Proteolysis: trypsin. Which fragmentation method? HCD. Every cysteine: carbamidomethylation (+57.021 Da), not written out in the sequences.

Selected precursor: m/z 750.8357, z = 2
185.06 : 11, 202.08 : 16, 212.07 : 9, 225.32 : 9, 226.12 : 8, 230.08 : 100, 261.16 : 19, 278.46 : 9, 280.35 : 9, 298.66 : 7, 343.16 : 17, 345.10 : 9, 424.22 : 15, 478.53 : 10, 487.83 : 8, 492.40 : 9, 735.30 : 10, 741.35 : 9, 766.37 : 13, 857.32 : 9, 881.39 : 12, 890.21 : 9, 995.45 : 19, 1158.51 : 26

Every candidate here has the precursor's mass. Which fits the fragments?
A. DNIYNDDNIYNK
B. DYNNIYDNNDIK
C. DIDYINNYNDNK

A fits best. Matched b and y ions per candidate: 9 for A, 1 for B and 2 for C.

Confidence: secure, 99%
What each peak is:
a(2) 202.08
b(2)-H2O 212.07
b(2) 230.08
y(2) 261.16
b(3) 343.16
int(NDD) 345.10
y(3) 424.22
b(6) 735.30
y(6) 766.37
y(7) 881.39
y(8) 995.45
y(9) 1158.51